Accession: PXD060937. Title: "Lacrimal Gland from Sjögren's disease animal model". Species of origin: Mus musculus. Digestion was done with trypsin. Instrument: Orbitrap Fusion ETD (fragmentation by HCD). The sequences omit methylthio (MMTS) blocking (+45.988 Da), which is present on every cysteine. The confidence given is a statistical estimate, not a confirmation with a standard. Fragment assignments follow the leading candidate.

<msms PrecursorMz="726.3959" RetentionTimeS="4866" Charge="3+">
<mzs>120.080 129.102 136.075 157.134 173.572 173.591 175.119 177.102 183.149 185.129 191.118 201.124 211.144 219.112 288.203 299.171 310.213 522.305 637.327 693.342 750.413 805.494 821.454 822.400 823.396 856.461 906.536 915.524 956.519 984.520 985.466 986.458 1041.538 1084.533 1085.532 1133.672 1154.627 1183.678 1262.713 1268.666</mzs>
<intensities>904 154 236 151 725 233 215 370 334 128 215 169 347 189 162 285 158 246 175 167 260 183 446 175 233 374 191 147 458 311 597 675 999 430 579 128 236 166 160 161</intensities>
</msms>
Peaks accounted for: [(175.119, "y1"), (956.519, "y9"), (1183.678, "y11"), (219.112, "b2"), (191.118, "a2"), (120.080, "immonium F")]
Candidates:
- AFEAFLSNIVKPVASDIQAR at M+1	doubtful
Neutral mass: 2176.166 Da (M+1 peak)